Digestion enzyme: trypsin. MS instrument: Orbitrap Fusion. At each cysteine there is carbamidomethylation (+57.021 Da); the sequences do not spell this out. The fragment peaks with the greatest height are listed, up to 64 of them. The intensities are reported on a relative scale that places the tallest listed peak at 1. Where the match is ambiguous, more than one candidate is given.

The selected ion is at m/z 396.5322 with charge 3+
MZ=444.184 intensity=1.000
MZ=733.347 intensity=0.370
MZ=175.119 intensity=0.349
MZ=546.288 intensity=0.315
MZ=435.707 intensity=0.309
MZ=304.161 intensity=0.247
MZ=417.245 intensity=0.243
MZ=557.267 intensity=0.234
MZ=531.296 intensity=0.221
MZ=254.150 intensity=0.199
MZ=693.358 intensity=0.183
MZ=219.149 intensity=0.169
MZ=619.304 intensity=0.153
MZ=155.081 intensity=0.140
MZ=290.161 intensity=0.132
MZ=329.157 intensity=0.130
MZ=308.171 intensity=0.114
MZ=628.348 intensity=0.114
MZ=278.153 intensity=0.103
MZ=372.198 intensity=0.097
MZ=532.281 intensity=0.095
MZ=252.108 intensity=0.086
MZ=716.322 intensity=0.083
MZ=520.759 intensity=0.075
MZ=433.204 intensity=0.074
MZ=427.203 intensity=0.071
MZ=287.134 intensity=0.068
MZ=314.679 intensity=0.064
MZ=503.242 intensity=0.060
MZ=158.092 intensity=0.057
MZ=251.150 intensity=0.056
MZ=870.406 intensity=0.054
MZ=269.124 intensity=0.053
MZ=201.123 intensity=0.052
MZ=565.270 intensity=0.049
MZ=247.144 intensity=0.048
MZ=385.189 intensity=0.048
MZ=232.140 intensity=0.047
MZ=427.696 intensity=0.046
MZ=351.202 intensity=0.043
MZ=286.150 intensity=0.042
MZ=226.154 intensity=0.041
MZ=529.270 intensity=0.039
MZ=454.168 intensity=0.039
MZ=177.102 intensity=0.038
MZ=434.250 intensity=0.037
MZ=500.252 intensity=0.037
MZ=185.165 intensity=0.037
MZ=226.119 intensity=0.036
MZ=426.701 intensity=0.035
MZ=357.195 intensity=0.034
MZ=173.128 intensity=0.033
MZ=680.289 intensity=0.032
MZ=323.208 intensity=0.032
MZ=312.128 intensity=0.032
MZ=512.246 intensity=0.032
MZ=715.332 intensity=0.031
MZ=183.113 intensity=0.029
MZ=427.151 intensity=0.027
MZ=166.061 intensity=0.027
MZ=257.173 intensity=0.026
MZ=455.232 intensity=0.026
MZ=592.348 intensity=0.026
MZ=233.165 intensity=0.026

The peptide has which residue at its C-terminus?
Arginine, i.e. R.

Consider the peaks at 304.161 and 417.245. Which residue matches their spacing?
The gap equals 113.084 and corresponds to leucine or isoleucine (L/I), which has a residue mass of 113.084.

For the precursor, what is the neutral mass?
Using (m/z − 1.00728) × 3, the mass is 1186.575 Da.

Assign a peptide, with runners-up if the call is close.
1. FGLHNSDIER | 0.99

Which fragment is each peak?
158.092 → y1-17
175.119 → y1
177.102 → a2
286.150 → y2-18
287.134 → y2-17
304.161 → y2
308.171 → GLH internal
417.245 → y3
426.701 → y7-18(2+)
435.707 → y7(2+)
454.168 → HNSD internal
512.246 → y9-17(2+)
520.759 → y9(2+)
619.304 → y5
715.332 → y6-18
716.322 → y6-17
733.347 → y6
870.406 → y7
Likely also present: RGDDLPPGVMK (3+), giving y2 278.153, b3 329.157, b4 444.184, y5 531.296, b5 557.267, y6 628.348